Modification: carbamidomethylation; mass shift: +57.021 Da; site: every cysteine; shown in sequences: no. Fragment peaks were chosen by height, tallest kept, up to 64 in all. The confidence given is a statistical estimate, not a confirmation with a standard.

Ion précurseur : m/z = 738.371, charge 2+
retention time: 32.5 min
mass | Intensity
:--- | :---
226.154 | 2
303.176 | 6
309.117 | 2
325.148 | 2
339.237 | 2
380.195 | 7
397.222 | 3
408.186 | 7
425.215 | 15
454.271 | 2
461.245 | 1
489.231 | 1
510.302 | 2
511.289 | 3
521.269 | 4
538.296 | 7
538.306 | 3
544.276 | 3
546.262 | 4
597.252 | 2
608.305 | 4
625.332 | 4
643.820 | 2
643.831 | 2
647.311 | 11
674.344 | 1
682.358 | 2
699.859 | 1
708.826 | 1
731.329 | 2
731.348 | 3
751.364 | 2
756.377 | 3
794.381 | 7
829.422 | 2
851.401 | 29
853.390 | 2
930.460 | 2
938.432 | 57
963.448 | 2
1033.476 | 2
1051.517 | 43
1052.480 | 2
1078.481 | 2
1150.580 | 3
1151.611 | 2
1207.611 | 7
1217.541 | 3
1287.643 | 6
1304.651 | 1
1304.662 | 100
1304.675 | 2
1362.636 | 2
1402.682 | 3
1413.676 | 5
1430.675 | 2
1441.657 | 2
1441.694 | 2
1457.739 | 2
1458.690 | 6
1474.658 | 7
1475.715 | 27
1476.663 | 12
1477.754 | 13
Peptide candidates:
- GNPGVISGFTQDQR, probability 0.99
Chemical formula: C62H98N20O22; Calculated mass: 1474.7165 Da; Intensity explained: 76%; Bonds covered: 10 of 13; Source protein: M13 family peptidase (D1632_14295, A0A3M7L7M8); Protein positions: 605-618; Order taken from the database: G1-N2, Q11-D12, Q13-R14
Identified fragments: {"y12": 1304.662, "y8": 938.432, "y9": 1051.517, "y7": 851.401, "precursor": 1475.715, "b5": 425.215, "y5": 647.311, "y6": 794.381, "b6": 538.296, "b5-17": 408.186, "y11": 1207.611, "y12-17": 1287.643, "y2": 303.176, "b7-17": 608.305, "b6-17": 521.269, "b7": 625.332, "y4": 546.262, "y10": 1150.580, "int. PGVISG": 511.289, "a5": 397.222, "b9": 829.422, "b4-17": 309.117, "y12-18(2+)": 643.831, "a6": 510.302, "b8": 682.358, "b10": 930.460}

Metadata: Taxon: Chryseobacterium nematophagum. Conditions of this sample: material: culture supernatant (secreted proteins); time: overnight culture; extract: TCA precipitation. The protease here was trypsin. Analysis was carried out on timsTOF HT.